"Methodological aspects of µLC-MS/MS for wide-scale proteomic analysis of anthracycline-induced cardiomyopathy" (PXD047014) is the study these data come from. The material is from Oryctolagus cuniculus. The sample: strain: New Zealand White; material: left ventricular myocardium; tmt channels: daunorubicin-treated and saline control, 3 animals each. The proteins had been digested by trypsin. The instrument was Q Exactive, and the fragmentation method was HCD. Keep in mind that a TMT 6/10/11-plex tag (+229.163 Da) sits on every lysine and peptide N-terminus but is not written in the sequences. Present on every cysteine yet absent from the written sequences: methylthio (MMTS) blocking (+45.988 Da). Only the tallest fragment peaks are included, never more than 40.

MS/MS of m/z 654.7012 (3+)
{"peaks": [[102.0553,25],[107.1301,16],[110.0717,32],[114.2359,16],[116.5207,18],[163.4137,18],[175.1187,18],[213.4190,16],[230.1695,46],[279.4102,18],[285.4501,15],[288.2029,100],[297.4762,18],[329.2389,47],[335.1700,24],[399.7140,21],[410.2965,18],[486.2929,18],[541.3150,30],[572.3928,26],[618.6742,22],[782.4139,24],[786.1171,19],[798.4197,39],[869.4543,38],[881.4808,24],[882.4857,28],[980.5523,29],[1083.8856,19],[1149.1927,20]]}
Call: VPDQEALVVLHEN(+0.98)IR
Assignment confidence: almost certain, 99%
Competing matches: none
PTMs: deamidation on N13; Precursor error: +1.7 ppm; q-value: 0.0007; Protein: Medium-chain acyl-CoA ligase ACSF2, mitochondrial (ACSF2, G1SI37); Location: 85-99; Organism: Oryctolagus cuniculus; Measured neutral mass: 1961.082 Da
Fragment assignments:
102.0553  immonium E
110.0717  immonium H
175.1187  y1
230.1695  intact tag
288.2029  y2
329.2389  b1
335.1700  y5++
541.3150  b3
782.4139  y6
798.4197  b5
869.4543  b6
881.4808  y7
980.5523  y8